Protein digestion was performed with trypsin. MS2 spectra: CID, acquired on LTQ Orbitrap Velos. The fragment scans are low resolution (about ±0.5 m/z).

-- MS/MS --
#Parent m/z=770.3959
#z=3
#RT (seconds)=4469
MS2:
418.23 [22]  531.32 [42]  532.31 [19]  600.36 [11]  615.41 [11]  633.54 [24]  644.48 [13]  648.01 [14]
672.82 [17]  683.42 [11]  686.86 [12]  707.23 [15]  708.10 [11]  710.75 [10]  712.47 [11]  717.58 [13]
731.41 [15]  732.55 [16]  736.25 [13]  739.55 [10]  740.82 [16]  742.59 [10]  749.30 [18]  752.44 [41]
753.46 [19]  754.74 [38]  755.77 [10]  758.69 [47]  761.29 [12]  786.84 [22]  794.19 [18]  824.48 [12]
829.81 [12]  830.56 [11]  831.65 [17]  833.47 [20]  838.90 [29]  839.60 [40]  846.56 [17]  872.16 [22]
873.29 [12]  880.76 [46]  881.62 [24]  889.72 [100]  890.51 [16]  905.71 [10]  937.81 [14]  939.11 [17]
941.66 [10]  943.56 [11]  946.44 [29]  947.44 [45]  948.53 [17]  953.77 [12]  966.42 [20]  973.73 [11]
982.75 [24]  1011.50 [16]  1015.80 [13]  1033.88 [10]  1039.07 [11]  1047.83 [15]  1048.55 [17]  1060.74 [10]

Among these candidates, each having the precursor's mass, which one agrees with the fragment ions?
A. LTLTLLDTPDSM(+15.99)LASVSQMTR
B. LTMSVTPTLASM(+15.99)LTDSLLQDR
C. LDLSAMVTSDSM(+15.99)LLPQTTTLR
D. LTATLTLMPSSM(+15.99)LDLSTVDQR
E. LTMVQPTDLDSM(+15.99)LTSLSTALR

Option B. Ion matches (b and y): 1 for A, 19 for B, 5 for C, 4 for D and 3 for E.

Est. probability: 99%
Assigned peaks: 418.23 is y3, 531.32 is y4, 644.48 is y5, 648.01 is y11++, 683.42 is y12++, 731.41 is y6, 732.55 is b14++, 833.47 is b16++, 838.90 is y15++, 846.56 is y7, 889.72 is y16++, 939.11 is y17++, 947.44 is y8, 948.53 is y8 isotope, 982.75 is y18++